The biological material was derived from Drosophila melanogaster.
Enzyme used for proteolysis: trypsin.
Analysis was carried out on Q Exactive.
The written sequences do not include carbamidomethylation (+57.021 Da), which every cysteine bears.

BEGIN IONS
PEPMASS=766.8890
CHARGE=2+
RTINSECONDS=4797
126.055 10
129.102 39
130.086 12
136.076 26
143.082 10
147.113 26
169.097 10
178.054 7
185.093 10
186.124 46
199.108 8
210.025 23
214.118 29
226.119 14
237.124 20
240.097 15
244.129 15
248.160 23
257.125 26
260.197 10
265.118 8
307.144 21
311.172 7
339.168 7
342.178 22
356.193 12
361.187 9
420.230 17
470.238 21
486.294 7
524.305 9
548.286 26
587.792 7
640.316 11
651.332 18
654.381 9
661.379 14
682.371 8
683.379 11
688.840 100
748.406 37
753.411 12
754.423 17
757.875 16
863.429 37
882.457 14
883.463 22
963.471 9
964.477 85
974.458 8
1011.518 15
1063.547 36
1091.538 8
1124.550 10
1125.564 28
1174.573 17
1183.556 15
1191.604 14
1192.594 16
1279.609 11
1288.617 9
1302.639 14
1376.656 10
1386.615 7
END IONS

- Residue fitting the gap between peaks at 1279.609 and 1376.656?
  The spacing of 97.047 matches proline (P), whose residue mass is 97.053.

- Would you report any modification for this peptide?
  No, there is none to report.

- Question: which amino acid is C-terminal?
  Lysine, i.e. K.

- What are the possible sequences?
  GVPSTQDDMDKVLK
Confidence in the match: fairly confident, 90%
Other possibilities: none found

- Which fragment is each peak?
  129.10 is a2 | 130.09 is y1-NH3 | 147.11 is y1 | 260.20 is y2 | 587.79 is y10-H2O++ | 640.32 is y11++ | 688.84 is y12++ | 757.88 is prec-H2O++ | 963.47 is y8 | 1091.54 is y9 | 1174.57 is y10-H2O | 1192.59 is y10 | 1279.61 is y11 | 1376.66 is y12

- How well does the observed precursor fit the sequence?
  Calc. m/z 766.8849, error +5.4 ppm.

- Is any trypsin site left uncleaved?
  n = 1; after K11.

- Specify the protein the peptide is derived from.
  LD30155p (lost, Q9VN21), residues 431 to 444.

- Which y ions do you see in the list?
  y1, y2, y8, y9, y10, y11 and y12.